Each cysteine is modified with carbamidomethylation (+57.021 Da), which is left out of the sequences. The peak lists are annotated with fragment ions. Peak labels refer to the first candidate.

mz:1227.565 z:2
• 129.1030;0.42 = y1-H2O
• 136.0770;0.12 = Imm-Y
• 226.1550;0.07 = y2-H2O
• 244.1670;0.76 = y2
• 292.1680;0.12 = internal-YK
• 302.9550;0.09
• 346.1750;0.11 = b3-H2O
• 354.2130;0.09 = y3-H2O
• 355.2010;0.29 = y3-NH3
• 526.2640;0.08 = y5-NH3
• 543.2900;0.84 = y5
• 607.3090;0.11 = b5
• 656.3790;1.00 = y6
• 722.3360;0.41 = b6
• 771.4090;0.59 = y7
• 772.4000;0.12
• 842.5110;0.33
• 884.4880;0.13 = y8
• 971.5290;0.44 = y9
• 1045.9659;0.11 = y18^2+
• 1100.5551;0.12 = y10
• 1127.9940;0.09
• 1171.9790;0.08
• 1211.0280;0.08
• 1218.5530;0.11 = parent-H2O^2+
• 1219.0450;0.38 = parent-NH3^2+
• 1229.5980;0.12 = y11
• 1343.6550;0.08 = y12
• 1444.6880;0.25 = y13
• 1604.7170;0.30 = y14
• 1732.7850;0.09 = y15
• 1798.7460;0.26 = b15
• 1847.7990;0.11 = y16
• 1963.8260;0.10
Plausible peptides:
1) ISYKDDQCTNEESIDIGNQPK	confident, 99%
Modifications: only the fixed ones; Formula: C101H160N28O41S; Monoisotopic mass: 2453.1016 Da; Intensity explained: 89%; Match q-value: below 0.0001

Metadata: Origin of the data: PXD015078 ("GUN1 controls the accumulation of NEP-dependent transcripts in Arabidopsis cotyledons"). The analysed material came from Arabidopsis thaliana. Recorded for this sample: strain: Col-0; genotype: wild type; material: seedlings (cotyledons); treatment: lincomycin; time: 6 days after sowing; extract: soluble protein fraction. Proteins were digested with trypsin. Data were collected on Q Exactive.